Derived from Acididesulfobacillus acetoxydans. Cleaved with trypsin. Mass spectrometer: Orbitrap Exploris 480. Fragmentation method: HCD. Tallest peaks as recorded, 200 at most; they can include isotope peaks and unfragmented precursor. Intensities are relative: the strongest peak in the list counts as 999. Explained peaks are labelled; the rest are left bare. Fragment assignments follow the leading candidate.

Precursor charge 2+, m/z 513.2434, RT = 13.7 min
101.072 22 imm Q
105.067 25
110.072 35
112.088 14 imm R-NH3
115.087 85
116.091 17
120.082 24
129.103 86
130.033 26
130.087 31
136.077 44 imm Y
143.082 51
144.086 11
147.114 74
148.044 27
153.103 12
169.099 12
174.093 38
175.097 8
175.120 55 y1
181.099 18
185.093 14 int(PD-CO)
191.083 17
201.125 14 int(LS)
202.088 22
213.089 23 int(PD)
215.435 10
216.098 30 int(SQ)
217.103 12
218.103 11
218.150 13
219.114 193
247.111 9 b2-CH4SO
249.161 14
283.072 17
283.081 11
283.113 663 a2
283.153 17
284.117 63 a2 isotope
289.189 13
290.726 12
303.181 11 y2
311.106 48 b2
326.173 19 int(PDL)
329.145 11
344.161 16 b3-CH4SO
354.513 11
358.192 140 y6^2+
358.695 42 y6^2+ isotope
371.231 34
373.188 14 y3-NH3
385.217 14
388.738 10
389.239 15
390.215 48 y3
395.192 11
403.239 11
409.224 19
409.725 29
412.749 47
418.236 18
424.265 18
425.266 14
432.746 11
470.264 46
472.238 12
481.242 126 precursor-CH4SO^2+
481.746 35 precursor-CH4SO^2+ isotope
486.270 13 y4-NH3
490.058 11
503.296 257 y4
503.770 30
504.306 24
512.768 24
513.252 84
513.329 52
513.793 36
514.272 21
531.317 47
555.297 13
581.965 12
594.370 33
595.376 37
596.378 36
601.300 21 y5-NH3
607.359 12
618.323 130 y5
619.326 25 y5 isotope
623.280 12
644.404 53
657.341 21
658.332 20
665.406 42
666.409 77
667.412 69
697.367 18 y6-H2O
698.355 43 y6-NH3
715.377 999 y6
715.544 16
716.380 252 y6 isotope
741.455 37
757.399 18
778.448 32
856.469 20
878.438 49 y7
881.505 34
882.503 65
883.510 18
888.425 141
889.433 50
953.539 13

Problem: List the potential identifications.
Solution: M[Oxidation]YPDLSQR [confident, 99%]

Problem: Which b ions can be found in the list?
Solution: b2.

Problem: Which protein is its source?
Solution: LexA repressor (lexA, A0A8S0WPI3), residues 1 to 8.

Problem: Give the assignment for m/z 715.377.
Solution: m/z 715.377 is due to y6, that is, the last 6 residues (PDLSQR), charge 1+.